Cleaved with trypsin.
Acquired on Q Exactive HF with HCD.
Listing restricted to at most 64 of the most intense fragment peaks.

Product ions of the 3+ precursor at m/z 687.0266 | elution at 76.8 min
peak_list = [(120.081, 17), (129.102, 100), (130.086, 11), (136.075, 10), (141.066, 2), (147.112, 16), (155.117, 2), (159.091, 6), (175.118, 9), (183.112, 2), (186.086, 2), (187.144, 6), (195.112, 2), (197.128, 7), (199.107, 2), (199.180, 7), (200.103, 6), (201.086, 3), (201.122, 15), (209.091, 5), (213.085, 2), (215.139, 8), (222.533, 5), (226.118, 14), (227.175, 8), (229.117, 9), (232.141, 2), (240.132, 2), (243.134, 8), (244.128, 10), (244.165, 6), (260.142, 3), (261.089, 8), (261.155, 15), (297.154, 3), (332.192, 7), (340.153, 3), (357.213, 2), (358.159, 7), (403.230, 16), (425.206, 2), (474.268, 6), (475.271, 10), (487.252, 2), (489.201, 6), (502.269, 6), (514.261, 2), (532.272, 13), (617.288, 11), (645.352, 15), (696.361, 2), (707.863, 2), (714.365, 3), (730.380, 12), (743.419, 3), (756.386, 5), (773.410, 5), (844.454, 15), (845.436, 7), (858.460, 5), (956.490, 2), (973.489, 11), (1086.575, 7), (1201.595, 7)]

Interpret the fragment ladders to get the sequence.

Given a precursor m/z of 687.0266 and a charge of 3+, the neutral mass equals 2058.058 Da.

From a start of water plus a proton (19.018), the y ions read from the C-terminal end:
y1 147.112: +128.094 = K
y2 261.155: +114.043 = N
y3 332.192: +71.037 = A
y4 403.230: +71.038 = A
y5 532.272: +129.042 = E
y6 645.352: +113.080 = L/I
y7 773.410: +128.058 = Q
y8 844.454: +71.044 = A
y? 1201.595: +357.141 = an unread stretch
From the last y ion to the intact peptide (MH+): 857.47 = an unread stretch

Reading the b ions from the N-terminus, with a proton (1.007) as the start:
b2 260.142: +259.135 = a gap that could be K + M
b4 502.269: +242.127 = a gap that could be E + L/I, or K + N
b5 617.288: +115.019 = D
b6 730.380: +113.092 = L/I
b7 858.460: +128.080 = K
b8 973.489: +115.029 = D
b9 1086.575: +113.086 = L/I

Between the cleavages of b 1086.575 and y 844.454, by the precursor mass: 129.04 = E

Result: (259.135 Da)(242.127 Da)DLKDLEAQLEAANK, incomplete where a mass is shown. Any L could be I.

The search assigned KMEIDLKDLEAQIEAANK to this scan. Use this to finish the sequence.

259.135: KM, 259.135 by calculation
242.127: EI, 242.127 by calculation
Total: 2058.067 Da calculated, 2058.058 Da from the precursor.

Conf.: secure
Assigned peaks: 147.112 [y1] | 261.155 [y2] | 332.192 [y3] | 403.230 [y4] | 532.272 [y5] | 645.352 [y6] | 773.410 [y7] | 844.454 [y8] | 1201.595 [y11] | 260.142 [b2] | 502.269 [b4] | 617.288 [b5] | 730.380 [b6] | 858.460 [b7] | 973.489 [b8] | 487.252 [b8 2+] | 1086.575 [b9] | 707.863 [b12 2+] | 129.102 [y1-H2O] | 130.086 [y1-NH3] | 244.128 [y2-NH3] | 514.261 [y5-H2O] | 756.386 [y7-NH3] | 956.490 [b8-NH3] | 357.213 [int DLK] | 358.159 [int EID] | 489.201 [int MEID]